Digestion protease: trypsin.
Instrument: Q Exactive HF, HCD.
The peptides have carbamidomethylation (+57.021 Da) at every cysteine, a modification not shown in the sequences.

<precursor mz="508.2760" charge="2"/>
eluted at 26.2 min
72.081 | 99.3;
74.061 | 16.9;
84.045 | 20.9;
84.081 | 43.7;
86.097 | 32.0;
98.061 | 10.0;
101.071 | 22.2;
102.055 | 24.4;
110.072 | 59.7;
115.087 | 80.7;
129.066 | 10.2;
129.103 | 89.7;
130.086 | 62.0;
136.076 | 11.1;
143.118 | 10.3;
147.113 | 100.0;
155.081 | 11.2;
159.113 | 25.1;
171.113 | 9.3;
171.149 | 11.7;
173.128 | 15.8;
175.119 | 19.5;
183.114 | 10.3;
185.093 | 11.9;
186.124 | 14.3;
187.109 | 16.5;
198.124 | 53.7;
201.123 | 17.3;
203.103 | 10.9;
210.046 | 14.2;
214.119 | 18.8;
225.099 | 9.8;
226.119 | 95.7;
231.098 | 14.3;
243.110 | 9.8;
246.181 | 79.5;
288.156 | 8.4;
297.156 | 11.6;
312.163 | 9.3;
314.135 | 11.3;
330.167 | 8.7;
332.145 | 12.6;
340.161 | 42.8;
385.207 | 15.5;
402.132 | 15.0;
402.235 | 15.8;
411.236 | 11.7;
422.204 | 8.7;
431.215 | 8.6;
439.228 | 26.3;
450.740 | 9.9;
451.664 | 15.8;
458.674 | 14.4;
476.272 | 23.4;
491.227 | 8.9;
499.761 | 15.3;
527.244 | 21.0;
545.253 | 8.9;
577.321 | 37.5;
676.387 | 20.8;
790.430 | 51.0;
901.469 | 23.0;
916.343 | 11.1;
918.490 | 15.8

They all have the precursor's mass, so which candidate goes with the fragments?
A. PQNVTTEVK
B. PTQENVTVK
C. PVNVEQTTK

Select A (PQNVTTEVK).

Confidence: 99%
Peak assignments: 72.081 Imm-V | 74.061 Imm-T | 84.045 Imm-E-18 | 84.081 Imm-K-17 | 101.071 Imm-Q | 102.055 Imm-E | 129.103 y1-18 | 130.086 y1-17 | 147.113 y1 | 173.128 int(VT-28) | 183.114 int(VT-18) | 185.093 int(TT-18) | 186.124 int(NV-28) | 198.124 a2 | 201.123 int(VT) | 203.103 int(TT) | 214.119 int(NV) | 226.119 b2 | 231.098 int(TE) | 243.110 int(QN) | 246.181 y2 | 312.163 a3 | 314.135 int(TTE-18) | 330.167 int(TEV) | 332.145 int(TTE) | 340.161 b3 | 411.236 a4 | 422.204 b4-17 | 431.215 int(VTTE) | 439.228 b4 | 450.740 y8-18^2+ | 476.272 y4 | 499.761 parent-17^2+ | 577.321 y5 | 676.387 y6 | 790.430 y7 | 901.469 y8-17 | 918.490 y8